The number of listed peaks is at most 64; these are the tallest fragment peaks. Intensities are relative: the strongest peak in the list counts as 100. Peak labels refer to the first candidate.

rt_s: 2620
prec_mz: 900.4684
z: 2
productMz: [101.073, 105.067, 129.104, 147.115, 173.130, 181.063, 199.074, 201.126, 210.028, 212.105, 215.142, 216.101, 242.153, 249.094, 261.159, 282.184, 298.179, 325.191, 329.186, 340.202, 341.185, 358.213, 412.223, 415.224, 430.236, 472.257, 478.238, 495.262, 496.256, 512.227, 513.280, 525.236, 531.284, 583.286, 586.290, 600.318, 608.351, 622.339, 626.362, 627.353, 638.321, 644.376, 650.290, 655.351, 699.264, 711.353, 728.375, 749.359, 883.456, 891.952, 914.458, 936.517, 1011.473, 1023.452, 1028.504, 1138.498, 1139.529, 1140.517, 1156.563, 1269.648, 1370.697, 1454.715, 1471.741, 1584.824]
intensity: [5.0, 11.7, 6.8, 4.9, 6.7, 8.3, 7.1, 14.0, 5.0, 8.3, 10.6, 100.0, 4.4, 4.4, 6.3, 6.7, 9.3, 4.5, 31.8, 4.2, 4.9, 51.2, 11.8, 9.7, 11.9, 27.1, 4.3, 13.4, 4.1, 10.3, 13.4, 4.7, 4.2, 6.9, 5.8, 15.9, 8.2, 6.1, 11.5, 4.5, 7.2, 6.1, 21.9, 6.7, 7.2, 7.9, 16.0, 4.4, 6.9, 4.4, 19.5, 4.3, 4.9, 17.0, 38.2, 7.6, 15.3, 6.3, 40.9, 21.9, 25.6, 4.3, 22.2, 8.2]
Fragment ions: 147.115: y1, 261.159: y2, 358.213: y3, 472.257: y4, 600.318: y5, 728.375: y6, 914.458: y7, 1028.504: y8, 1156.563: y9, 1269.648: y10, 1370.697: y11, 1471.741: y12, 1584.824: y13, 216.101: b2, 329.186: b3, 430.236: b4, 531.284: b5, 129.104: y1-18, 340.202: y3-18, 341.185: y3-17, 583.286: y5-17, 711.353: y6-17, 1011.473: y8-17, 1139.529: y9-17, 1454.715: y12-17, 199.074: b2-17, 412.223: b4-18, 626.362: b6-18, 891.952: prec-17^2+, 212.105: internal-NP, 215.142: internal-LT, 242.153: internal-QL, 101.073: Imm-Q
Candidates:
#1 SQLTTLQNWQQNPNK (99%)
PTMs: none | Chemical formula: C77H122N24O26 | Explained intensity: 69% | Source protein: Orotate phosphoribosyltransferase (pyrE, A0ABS7V3U6) | Position in protein: 193-207 | Neutral mass: 1798.922 Da | Order not shown by the fragments: S1-Q2

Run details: The sample: material: bacterial cells; medium: meat simulation medium; time: exponential growth phase. Protease used: trypsin. The spectra come from Q Exactive HF-X, and fragmentation was by HCD.